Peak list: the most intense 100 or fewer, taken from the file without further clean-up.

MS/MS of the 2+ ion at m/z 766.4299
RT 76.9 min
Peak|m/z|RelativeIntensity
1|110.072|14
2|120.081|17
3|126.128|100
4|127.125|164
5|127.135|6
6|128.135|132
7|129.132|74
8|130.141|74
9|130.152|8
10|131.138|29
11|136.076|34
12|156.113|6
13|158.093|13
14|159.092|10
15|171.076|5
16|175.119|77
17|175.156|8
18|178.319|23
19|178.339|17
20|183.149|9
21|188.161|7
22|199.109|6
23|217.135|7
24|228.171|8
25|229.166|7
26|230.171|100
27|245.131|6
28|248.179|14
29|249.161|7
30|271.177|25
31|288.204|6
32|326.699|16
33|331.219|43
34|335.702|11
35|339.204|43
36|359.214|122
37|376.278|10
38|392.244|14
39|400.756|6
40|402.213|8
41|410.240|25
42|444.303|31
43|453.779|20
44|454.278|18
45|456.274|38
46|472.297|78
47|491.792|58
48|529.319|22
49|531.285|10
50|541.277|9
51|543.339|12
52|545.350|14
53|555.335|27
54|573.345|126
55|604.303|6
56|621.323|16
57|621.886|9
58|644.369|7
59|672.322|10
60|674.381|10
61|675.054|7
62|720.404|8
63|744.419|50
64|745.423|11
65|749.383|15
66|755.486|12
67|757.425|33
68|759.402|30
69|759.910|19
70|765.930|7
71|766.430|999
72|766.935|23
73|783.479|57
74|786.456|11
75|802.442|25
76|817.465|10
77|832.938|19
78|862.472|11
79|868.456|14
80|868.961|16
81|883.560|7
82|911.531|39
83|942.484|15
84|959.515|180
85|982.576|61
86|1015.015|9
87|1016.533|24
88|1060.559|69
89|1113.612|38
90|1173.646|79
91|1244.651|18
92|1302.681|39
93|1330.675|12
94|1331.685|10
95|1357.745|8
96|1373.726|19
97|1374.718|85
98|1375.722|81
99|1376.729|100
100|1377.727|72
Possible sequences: {"[TMT6plex]-ELTPLQAMMLR": "99%"}
Modifications: a TMT 6/10/11-plex tag on the N-terminus
Error: -0.8 ppm
Matched intensity: 73%
Bonds covered: 10 of 10
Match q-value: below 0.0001
From protein: WW domain-binding protein 11 (WBP11, Q9Y2W2)
Protein's organism: Homo sapiens
Peak labels: reporter ion at 126.128, reporter ion at 127.125, reporter ion at 127.135, reporter ion at 128.135, reporter ion at 129.132, reporter ion at 130.141, reporter ion at 131.138, y1-NH3 at 158.093, y1 at 175.119, int. TP at 199.109, int. ML-CO at 217.135, intact tag at 230.171, int. ML at 245.131, y2-NH3 at 271.177, y2 at 288.204, a1 at 331.219, int. PLQ at 339.204, b1 at 359.214, y3-NH3 at 402.213, int. PLQA at 410.240, a2 at 444.303, b2 at 472.297, int. PLQAM at 541.277, a3 at 545.350, b3-H2O at 555.335, b3 at 573.345, y5-NH3 at 604.303, y5 at 621.323, int. PLQAMM at 672.322, y6 at 749.383, a5 at 755.486, precursor-H2O++ at 757.425, precursor++ at 766.430, precursor++ 13C at 766.935, b5 at 783.479, y7 at 862.472, b6 at 911.531, y8-NH3 at 942.484, y8 at 959.515, b7 at 982.576, y9 at 1060.559, b8 at 1113.612, y10 at 1173.646, b9 at 1244.651, b10 at 1357.745
Looks chimeric with: [TMT6plex]-AIEIDNK[TMT6plex]C[Carbamidomethyl]DFAYETMGTIEVQR, 4+, precursor 766.14. Ions: y4 at 531.285, y5 at 644.369, y6 at 745.423, y7 at 802.442

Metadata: Source species: Homo sapiens. Recorded for this sample: material: cultured cells. Cleaved with trypsin. Instrument used: Orbitrap Fusion Lumos. Fragmentation used: HCD.